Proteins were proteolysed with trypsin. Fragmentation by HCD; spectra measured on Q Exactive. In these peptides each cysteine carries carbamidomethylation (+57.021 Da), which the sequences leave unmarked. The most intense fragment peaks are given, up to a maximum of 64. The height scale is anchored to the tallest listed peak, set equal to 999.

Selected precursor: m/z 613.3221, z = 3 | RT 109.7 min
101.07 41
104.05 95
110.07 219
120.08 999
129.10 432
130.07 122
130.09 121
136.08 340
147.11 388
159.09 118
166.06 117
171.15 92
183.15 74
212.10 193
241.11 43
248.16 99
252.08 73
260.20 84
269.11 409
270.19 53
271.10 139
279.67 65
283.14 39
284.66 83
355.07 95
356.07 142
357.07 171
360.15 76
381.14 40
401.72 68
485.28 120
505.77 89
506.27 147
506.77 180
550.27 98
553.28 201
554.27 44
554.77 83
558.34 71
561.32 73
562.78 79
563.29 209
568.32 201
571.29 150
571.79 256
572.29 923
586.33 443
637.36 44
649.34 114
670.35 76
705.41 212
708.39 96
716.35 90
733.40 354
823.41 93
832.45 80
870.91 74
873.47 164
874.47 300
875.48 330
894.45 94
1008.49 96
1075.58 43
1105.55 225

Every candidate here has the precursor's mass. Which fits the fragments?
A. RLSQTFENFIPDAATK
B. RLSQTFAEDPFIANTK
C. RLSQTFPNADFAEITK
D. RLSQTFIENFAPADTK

C, which is RLSQTFPNADFAEITK.

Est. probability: 99%
Explained peaks: 147.11 [y1]; 248.16 [y2]; 561.32 [y5]; 708.39 [y6]; 823.41 [y7]; 894.45 [y8]; 1008.49 [y9]; 1105.55 [y10]; 553.28 [y10++]; 270.19 [b2]; 485.28 [b4]; 586.33 [b5]; 733.40 [b6]; 129.10 [y1-H2O]; 130.09 [y1-NH3]; 568.32 [b5-H2O]; 284.66 [b5-H2O++]; 558.34 [a5]; 705.41 [a6]; 283.14 [int PNA]; 101.07 [imm(Q)]; 120.08 [imm(F)]